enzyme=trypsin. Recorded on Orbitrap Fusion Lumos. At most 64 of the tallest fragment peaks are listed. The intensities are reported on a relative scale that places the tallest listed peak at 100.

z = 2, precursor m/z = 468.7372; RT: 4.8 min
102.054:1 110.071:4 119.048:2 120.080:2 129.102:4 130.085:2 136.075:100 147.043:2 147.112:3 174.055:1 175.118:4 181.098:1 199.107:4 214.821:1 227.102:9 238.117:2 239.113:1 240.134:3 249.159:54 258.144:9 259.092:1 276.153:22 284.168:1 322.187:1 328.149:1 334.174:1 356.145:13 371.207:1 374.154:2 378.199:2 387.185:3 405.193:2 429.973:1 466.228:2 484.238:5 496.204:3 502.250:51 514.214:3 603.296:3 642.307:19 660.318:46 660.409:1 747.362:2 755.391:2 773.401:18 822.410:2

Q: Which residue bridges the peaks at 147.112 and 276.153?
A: The two peaks differ by 129.041; this matches glutamate (E), residue mass 129.043.

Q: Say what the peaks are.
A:
147.112	y1
276.153	y2
405.193	y3
502.250	y4
603.296	y5
660.318	y6
773.401	y7
334.174	b3
129.102	y1-H2O
130.085	y1-NH3
258.144	y2-H2O
387.185	y3-H2O
484.238	y4-H2O
642.307	y6-H2O
755.391	y7-H2O
378.199	y7-H2O(2+)
249.159	a2
181.098	int TP-H2O
199.107	int TP
227.102	int PE
259.092	int EE
328.149	int TPE
356.145	int PEE
102.054	imm E
136.075	imm Y

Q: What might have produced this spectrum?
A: YLGTPEEK
Confidence in the match: confident, 99%
Also possible: n/a

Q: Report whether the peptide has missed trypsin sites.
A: It has none.

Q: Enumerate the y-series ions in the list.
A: y1, y2, y3, y4, y5, y6 and y7.

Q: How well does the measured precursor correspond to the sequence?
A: Computed m/z 468.7373, giving -0.2 ppm error.